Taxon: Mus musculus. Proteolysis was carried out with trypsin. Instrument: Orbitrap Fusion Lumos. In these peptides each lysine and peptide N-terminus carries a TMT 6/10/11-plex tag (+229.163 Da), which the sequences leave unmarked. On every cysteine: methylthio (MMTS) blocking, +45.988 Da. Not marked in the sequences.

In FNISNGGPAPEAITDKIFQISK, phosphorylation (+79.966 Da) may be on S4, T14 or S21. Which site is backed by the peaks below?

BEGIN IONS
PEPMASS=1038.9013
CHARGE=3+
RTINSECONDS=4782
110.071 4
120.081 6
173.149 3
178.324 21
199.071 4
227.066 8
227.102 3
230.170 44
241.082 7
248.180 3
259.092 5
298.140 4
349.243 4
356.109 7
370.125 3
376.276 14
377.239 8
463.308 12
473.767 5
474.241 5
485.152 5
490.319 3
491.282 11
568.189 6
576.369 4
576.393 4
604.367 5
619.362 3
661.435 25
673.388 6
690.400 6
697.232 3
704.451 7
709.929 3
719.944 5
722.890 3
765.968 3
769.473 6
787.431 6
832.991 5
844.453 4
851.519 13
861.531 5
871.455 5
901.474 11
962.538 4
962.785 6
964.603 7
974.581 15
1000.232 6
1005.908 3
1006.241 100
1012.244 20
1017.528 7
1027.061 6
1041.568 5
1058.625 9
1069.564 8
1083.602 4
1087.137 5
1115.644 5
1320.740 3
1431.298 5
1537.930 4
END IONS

The modification lies on S4, hence FNIS[Phospho]NGGPAPEAITDKIFQISK. S4, not T14, is consistent with y9²⁺ at 769.473, y13²⁺ at 974.581 and y15²⁺ at 1058.625. Compatible with y7²⁺ at 661.435, y5 at 851.519 and y13²⁺ at 974.581: S4. Not compatible: S21.

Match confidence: very strong
Peak annotations:
imm. F 120.081
internal PE 227.102
intact tag 230.170
internal APE 298.140
a1 349.243
y1 376.276
b1 377.239
y2 463.308
b2 491.282
a3 576.369
y3 576.393
b3 604.367
y7²⁺ 661.435
b4-H3PO4 673.388
y4 704.451
y9²⁺ 769.473
b5-H3PO4 787.431
b6-H3PO4 844.453
y5 851.519
y11²⁺ 861.531
b7-H3PO4 901.474
y6 964.603
y13²⁺ 974.581
p-H3PO4³⁺ 1006.241
b16-H3PO4²⁺ 1027.061
y15²⁺ 1058.625
b9-H3PO4 1069.564
b17-H3PO4²⁺ 1083.602
y16²⁺ 1087.137
y17²⁺ 1115.644
y21-H3PO4²⁺ 1320.740
y9 1537.930